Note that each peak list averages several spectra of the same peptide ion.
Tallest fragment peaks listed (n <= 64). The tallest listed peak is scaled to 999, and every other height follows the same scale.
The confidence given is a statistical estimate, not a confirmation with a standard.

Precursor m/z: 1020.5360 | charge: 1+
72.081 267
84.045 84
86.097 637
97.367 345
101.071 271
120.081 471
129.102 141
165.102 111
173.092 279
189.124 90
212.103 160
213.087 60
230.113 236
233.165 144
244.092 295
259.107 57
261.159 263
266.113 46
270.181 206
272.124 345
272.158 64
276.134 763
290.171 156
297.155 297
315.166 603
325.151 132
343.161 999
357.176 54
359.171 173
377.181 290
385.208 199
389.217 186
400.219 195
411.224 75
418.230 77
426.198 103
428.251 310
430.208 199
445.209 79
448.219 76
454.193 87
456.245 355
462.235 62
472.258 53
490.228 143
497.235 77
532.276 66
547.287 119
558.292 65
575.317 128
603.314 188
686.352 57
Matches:
1) ADGVIFQTAV | 0.99
Modified residues: none
Molecular formula: C46H73N11O15
Monoisotopic mass: 1019.5288 Da
Backbone bonds with an ion: 6 of 9
Protein match: Aconitate hydratase B (acnB, P36683)
What each peak is: 72.081 (imm(V)), 84.045 (imm(Q-17)), 86.097 (imm(L/I)), 101.071 (imm(Q)), 120.081 (imm(F)), 189.124 (y2), 244.092 (b3), 270.181 (int. GVI), 272.124 (int. DGV), 272.158 (y3-18), 290.171 (y3), 315.166 (a4), 343.161 (b4), 359.171 (int. FQT-18), 377.181 (int. FQT), 385.208 (int. DGVI), 389.217 (int. IFQ), 400.219 (y4-18), 418.230 (y4), 428.251 (a5), 448.219 (int. FQTA), 456.245 (b5), 547.287 (y5-18), 575.317 (a6), 603.314 (b6)

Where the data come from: Origin (species): Escherichia coli. Fragmentation: HCD.